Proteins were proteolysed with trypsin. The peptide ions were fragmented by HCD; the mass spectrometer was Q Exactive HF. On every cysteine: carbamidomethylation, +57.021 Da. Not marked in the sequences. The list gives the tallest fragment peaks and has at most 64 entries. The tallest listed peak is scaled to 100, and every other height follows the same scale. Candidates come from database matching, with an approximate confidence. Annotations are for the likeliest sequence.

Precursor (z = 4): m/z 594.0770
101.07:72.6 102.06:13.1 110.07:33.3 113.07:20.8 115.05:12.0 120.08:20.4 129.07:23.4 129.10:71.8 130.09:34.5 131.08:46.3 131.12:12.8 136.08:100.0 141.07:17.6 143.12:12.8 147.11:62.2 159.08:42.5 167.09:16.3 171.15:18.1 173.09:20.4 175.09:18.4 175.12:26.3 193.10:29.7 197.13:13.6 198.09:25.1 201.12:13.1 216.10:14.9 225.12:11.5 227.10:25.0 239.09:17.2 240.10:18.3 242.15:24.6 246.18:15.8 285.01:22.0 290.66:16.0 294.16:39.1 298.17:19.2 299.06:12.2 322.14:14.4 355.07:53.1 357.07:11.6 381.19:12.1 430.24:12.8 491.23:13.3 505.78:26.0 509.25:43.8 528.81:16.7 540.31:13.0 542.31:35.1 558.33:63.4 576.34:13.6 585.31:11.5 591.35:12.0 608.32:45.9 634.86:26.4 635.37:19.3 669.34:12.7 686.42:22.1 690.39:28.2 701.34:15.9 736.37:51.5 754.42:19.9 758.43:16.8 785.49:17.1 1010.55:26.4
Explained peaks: 101.07 imm. Q, 102.06 imm. E, 110.07 imm. H, 129.10 a2+, 130.09 y1-NH3+, 147.11 y1+, 198.09 int. GAS-H2O, 216.10 int. GAS, 246.18 y2+, 294.16 b3+, 381.19 b4+, 491.23 b5-H2O+, 509.25 b5+, 540.31 y6-H2O+, 558.33 y6+, 591.35 y12++, 608.32 b6+, 634.86 y13++, 686.42 y7+, 690.39 y14-NH3++, 736.37 b7+, 785.49 y8+
Sequence: GVHSQVQLQQSGPELVKPGASVK [near certain]
Modified residues: none; Molecular formula: C103H173N31O33; Termini: one end was not made by the enzyme